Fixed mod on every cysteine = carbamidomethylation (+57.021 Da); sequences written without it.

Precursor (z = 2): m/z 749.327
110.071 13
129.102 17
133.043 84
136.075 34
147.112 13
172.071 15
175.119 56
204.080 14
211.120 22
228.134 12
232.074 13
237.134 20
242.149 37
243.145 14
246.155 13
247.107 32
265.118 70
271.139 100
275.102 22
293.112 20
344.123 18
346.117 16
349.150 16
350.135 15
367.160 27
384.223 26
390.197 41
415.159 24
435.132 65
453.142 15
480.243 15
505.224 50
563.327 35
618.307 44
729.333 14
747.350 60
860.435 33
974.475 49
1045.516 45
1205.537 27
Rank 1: EYCANLEIDNEK - 99%
Mods: only the fixed ones; Chemical formula: C62H96N16O25S; Explained intensity: 60%; Cleavages seen: 9 of 11; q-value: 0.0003; From protein: GRIP and coiled-coil domain-containing protein 2-like (LOC116301995, A0A6P8IJG5); Precursor neutral mass: 1496.639 Da; Order not fixed by the main ion series: E1-Y2, N10-E11
Interpreted peaks: 133.043: imm. C(cam) | 265.118: a2 | 435.132: b3-H2O | 747.350: y6 | 505.224: y4 | 974.475: y8 | 1045.516: y9 | 618.307: y5 | 390.197: y3 | 136.075: imm. Y | 860.435: y7 | 1205.537: y10 | 275.102: b2-H2O | 293.112: b2 | 129.102: y1-H2O | 346.117: internal CAN | 453.142: b3 | 204.080: internal CA-CO | 729.333: y6-H2O | 147.112: y1 | 232.074: internal CA | 228.134: internal NL

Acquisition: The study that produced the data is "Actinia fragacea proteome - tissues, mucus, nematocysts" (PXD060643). The sample material stems from Actinia fragacea. Sample conditions: material: nematocysts; extract: SDT buffer protein extract, trypsin digest. The digestion used trypsin. Instrument = Q Exactive HF.